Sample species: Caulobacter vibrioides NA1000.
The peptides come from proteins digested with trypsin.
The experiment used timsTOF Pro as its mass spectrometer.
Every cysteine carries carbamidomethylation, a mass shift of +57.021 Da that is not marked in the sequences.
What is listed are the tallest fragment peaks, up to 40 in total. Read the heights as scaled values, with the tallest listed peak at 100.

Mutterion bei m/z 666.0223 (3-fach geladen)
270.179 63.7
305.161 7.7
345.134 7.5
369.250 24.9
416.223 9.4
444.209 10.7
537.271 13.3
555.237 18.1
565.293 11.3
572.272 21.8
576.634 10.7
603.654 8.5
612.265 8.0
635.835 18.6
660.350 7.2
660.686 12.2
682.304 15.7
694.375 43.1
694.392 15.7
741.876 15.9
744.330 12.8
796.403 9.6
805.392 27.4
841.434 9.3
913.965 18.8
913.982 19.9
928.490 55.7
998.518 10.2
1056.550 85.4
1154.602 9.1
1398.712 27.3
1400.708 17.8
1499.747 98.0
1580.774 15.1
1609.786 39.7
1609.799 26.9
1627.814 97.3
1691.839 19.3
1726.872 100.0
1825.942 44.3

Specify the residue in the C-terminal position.
Lysine, written K.

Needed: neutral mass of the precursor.
That works out to 1995.045 Da: (m/z − 1.00728) × 3.

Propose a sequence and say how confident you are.
AVVVQTENVGAPHPYTVSK
Confidence: confident, 99%

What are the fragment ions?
{"694.375": "y6", "416.223": "y7^2", "928.490": "y8", "1056.550": "y10", "1398.712": "y13", "1499.747": "y14", "1627.814": "y15", "1726.872": "y16", "1825.942": "y17", "270.179": "b3", "369.250": "b4", "841.434": "b8", "741.876": "y14-NH3^2", "1609.799": "y15-H2O", "805.392": "y15-H2O^2", "660.350": "precursor-NH3^3", "444.209": "internal TENV", "660.686": "precursor-NH3^3 isotope"}

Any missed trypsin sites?
No missed cleavages.

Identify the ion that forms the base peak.
The annotation at m/z 1726.872 is y16, which stands for the last 16 residues (VQTENVGAPHPYTVSK), charge 1+.